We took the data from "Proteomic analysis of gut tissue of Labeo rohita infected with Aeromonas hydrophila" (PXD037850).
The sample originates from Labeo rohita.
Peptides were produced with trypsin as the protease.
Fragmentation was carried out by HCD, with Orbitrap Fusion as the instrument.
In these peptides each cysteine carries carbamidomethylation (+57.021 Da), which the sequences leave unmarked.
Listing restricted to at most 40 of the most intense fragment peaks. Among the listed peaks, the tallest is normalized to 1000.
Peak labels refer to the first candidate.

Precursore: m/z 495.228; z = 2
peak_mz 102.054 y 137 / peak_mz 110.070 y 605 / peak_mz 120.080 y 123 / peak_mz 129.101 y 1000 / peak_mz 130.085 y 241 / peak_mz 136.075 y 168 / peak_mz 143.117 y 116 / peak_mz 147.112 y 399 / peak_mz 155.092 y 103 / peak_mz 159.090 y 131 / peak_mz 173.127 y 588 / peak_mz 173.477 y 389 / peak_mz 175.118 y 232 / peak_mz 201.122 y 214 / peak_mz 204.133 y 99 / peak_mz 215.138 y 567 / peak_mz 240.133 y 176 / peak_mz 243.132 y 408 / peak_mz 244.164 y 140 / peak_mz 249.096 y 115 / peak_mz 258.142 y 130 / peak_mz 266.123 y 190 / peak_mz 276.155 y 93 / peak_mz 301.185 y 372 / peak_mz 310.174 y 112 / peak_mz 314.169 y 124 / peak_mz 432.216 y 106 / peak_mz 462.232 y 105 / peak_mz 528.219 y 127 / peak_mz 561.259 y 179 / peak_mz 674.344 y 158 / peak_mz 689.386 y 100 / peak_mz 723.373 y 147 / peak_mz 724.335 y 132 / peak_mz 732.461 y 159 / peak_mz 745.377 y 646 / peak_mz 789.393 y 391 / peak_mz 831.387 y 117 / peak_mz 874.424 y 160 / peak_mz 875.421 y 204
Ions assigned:
m/z 147.112: y1
m/z 276.155: y2
m/z 462.232: y3
m/z 724.335: y5
m/z 266.123: b2
m/z 528.219: b4
m/z 129.101: y1-H2O
m/z 130.085: y1-NH3
m/z 258.142: y2-H2O
m/z 249.096: b2-NH3
m/z 102.054: Imm-E
m/z 110.070: Imm-H
m/z 120.080: Imm-F
m/z 159.090: Imm-W
Leading candidate: HQFDWEK, secure
Matched intensity: 36% | Backbone bonds with an ion: 4 of 6 | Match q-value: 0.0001 | Observed mass: 988.441 Da
Probable co-eluting peptide: LEALEQER, charge 2, m/z 494.26; its peaks: y1 175.118, b2 243.132, b3 314.169, y3 432.216, y4 561.259, y5 674.344, y6 745.377, y7 874.424